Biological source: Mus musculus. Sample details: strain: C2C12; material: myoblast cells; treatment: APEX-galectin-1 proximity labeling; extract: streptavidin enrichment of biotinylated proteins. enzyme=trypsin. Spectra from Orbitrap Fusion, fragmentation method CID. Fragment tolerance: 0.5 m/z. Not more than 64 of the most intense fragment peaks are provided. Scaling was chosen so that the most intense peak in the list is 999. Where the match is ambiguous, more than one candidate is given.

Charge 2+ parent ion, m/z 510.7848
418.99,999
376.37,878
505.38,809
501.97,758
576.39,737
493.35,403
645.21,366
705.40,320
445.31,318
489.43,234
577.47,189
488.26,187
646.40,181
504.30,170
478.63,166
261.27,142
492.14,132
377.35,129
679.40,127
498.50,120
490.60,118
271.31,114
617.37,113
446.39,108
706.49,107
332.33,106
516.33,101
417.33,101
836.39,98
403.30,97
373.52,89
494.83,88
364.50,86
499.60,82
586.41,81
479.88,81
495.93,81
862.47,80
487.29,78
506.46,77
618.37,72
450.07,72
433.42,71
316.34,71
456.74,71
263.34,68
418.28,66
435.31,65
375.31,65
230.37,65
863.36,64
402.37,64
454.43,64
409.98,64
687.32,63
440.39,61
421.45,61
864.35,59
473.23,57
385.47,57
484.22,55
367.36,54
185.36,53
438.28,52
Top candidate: LAMEAEK[TMT6plex]
Posterior probability: 99%
Close rivals: none
Mods: a TMT 6/10/11-plex tag on K7
Chemical formula: C41[13C]4H78N9[15N]O14S
Calculated mass: 1019.5524 Da
Precursor error: +2.6 ppm
Species: Mus musculus
Residues the ladder does not order: none
Ion assignments: 316.34 = b3 | 376.37 = y1 | 377.35 = y1 13C | 418.99 = y5^2 | 445.31 = b4 | 446.39 = b4 13C | 454.43 = y6^2 | 487.29 = y2-H2O | 488.26 = a5 or y2-NH3 | 501.97 = precursor-H2O^2 | 505.38 = y2 | 506.46 = y2 13C | 516.33 = b5 | 576.39 = y3 | 577.47 = y3 13C | 617.37 = a6 | 645.21 = b6 | 646.40 = b6 13C | 705.40 = y4 | 706.49 = y4 13C | 836.39 = y5